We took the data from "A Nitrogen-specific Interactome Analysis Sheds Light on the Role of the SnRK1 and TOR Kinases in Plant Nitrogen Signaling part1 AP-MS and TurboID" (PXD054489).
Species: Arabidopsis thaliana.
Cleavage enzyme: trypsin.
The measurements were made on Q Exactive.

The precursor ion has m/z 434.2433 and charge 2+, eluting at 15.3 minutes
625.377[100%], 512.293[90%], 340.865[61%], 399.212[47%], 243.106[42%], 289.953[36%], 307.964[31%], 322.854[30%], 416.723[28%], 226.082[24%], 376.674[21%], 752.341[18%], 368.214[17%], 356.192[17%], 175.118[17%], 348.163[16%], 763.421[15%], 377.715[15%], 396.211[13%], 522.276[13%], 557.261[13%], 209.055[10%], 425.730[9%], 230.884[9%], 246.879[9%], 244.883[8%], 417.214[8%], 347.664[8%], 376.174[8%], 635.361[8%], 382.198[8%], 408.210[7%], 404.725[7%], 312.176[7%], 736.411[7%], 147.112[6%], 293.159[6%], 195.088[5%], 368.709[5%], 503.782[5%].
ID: NQLLSHR (prob. 99%)
Molecular formula: C36H62N14O11
Calculated mass: 866.4722 Da
Mass error: -0.2 ppm
Share of listed intensity explained: 48%
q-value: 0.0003
Precursor neutral mass: 866.472 Da
Order not shown by the fragments: N1-Q2
Matched peaks:
y1: 175.118
y2: 312.176
y3: 399.212
y4: 512.293
y5: 625.377
b2: 243.106
b3: 356.192
y6-NH3: 736.411
y6-H2O 2+: 368.214
y6-NH3 2+: 368.709
b2-NH3: 226.082
precursor-NH3 2+: 425.730